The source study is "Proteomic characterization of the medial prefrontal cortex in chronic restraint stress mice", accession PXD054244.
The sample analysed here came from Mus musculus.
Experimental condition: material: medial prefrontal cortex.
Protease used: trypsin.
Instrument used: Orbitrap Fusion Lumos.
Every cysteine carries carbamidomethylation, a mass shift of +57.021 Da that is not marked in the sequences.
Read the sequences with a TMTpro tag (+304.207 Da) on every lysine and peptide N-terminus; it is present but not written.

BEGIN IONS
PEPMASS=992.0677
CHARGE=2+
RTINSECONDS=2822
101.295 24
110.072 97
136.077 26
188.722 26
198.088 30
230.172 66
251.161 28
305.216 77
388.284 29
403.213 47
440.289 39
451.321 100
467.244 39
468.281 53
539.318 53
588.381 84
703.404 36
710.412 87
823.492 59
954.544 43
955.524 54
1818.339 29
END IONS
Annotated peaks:
y1 +K 451.321
y2 +H 588.381
y3 +D 703.404
b1 +Y 468.281
b3 +LE 710.412
b4 +L 823.492
b5 +M 954.544
a1 440.289
immonium H 110.072
immonium Y 136.077
whole tag 305.216
Assignment: YLELMIVNDHK - 99%
Modifications: only the fixed ones
Intensity explained: 62%
Organism: Mus musculus
Observed mass: 1982.121 Da